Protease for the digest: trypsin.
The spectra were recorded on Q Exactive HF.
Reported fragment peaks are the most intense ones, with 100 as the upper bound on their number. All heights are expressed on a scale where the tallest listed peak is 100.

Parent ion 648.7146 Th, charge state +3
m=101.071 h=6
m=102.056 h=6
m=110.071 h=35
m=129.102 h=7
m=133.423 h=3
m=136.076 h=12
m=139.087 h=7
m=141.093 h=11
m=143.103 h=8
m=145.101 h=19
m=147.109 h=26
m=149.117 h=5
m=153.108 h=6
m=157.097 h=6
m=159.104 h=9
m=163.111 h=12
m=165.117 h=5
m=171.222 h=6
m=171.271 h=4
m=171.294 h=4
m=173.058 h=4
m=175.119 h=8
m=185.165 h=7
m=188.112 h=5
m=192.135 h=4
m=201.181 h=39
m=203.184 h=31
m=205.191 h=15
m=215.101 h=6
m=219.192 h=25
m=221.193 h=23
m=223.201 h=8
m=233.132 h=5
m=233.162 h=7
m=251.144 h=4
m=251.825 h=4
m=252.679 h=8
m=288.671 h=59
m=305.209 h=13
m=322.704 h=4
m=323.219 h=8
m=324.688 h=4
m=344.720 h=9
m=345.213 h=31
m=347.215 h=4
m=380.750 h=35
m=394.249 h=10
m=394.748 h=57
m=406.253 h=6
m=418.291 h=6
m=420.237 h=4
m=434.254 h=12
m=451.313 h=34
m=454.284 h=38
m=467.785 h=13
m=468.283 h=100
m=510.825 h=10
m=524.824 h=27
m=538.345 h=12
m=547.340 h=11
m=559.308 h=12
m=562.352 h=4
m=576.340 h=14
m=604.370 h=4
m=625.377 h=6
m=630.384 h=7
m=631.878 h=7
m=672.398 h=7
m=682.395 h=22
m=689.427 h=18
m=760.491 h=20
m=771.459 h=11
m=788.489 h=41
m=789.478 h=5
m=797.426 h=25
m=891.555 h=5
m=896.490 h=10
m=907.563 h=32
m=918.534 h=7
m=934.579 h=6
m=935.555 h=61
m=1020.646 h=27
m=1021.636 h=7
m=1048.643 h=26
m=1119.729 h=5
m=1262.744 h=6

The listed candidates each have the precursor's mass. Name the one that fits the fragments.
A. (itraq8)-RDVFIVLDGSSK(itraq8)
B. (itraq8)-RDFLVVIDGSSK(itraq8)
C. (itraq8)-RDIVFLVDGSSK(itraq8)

C

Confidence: almost certain, 99%
Peaks accounted for: b5²⁺ at 468.283 | b5 at 935.555 | b2²⁺ at 288.671 | b4²⁺ at 394.748 | b4 at 788.489 | y1 at 451.313 | a5 at 907.563 | b3²⁺ at 345.213 | b6²⁺ at 524.824 | a6 at 1020.646 | b6 at 1048.643 | y5 at 797.426 | y4 at 682.395 | a4 at 760.491 | b3 at 689.427 | b2 at 576.340 | cleaved tag at 305.209 | y2 at 538.345 | b2-NH3 at 559.308 | b4-NH3 at 771.459 | y6 at 896.490 | b3-NH3 at 672.398 | b5-NH3 at 918.534 | b8²⁺ at 631.878 | y3 at 625.377 | b8 at 1262.744 | internal-VD at 215.101